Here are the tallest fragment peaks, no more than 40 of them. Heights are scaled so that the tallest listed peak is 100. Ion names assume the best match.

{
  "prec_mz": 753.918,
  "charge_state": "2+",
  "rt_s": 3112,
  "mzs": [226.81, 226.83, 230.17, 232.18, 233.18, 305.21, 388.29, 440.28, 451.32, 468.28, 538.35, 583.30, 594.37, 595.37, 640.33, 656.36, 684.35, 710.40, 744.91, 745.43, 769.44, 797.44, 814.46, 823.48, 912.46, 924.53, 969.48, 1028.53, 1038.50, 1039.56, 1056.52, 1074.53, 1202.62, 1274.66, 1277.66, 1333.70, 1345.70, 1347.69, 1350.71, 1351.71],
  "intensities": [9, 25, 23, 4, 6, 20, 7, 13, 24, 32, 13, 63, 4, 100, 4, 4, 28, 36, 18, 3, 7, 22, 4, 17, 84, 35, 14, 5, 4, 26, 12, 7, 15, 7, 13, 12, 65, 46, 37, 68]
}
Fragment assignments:
* 451.32 = y1 +K[+304.2071]
* 538.35 = y2 +S
* 595.37 = y3 +G
* 710.40 = y4 +D
* 823.48 = y5 +L
* 924.53 = y6 +T
* 1039.56 = y7 +D
* 468.28 = b1 +[+304.2071]-Y
* 583.30 = b2 +D
* 684.35 = b3 +T
* 797.44 = b4 +L
* 912.46 = b5 +D
* 969.48 = b6 +G
* 1056.52 = b7 +S
* 1038.50 = b7-H2O
* 440.28 = a1
* 656.36 = a3
* 769.44 = a4
* 1028.53 = a7
* 744.91 = precursor-H2O++
* 305.21 = whole tag
Ranking:
#1 [+304.2071]-YDTLDGSK[+304.2071], probability 99%
Mods: a TMTpro tag on the N-terminus and a TMTpro tag on K8
Chemical formula: C54[13C]14H109N11[15N]4O22
Calculated monoisotopic mass: 1505.8223 Da
Matched intensity: 62%
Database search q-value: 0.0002
Protein: Iron-sulfur cluster-binding protein (Bd2614, Q6MK02)
Species: Bdellovibrio bacteriovorus
Observed mass: 1505.821 Da

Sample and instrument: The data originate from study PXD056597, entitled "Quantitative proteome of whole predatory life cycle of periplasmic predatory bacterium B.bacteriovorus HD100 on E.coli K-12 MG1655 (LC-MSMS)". The sample was prepared from Bdellovibrio bacteriovorus HD100. Recorded for this sample: strain: HD100 and K-12 MG1655; material: cell pellet; genotype: wild type; medium: Ca/HEPES buffer. Peptides were generated by digestion with trypsin. The instrument in this experiment was Orbitrap Fusion Lumos.